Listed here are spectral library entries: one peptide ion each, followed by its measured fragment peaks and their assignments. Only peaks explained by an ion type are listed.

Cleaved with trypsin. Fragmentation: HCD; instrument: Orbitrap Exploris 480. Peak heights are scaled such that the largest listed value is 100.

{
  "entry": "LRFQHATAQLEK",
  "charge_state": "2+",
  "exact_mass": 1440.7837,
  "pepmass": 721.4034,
  "Mz": [129.103, 130.087, 147.114, 253.169, 258.146, 276.155, 389.243, 427.738, 454.253, 463.258, 517.304, 527.286, 545.327, 583.824, 584.331, 588.341, 648.352, 648.848, 682.383, 689.390, 712.397, 712.896, 753.418, 760.425, 854.464, 897.487, 925.506, 926.504, 1053.564, 1138.657, 1166.651, 1295.699],
  "abundance": [36, 15, 38, 11, 18, 33, 21, 20, 10, 18, 14, 100, 18, 26, 33, 12, 38, 47, 21, 12, 24, 49, 18, 12, 11, 11, 21, 21, 41, 17, 22, 16],
  "annotation": ["y1-H2O", "y1-NH3", "y1", "b2-NH3", "y2-H2O", "y2", "y3", "b7^2", "b8-H2O^2", "b8^2", "y4", "b9^2", "b4", "b10^2", "b10^2 iso1", "y5", "b11^2", "b11^2 iso1", "b5", "y6", "parent-H2O^2", "parent-NH3^2", "b6", "y7", "b7", "y8", "b8", "b8 iso1", "b9", "a10", "b10", "b11"]
}
Estimated confidence: very high, 99%

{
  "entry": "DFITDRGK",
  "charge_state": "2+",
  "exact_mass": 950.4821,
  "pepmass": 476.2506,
  "Mz": [120.081, 129.103, 147.114, 235.109, 263.104, 343.211, 345.202, 360.237, 418.738, 558.303, 559.290, 576.312, 671.388, 672.377, 689.397],
  "abundance": [14, 11, 4, 82, 32, 2, 15, 9, 7, 5, 4, 100, 7, 4, 76],
  "annotation": ["imm(F)", "y1-H2O", "y1", "a2", "b2", "y3-NH3", "y6^2", "y3", "y7^2", "y5-H2O", "y5-NH3", "y5", "y6-H2O", "y6-NH3", "y6"]
}
Estimated confidence: very high, 99%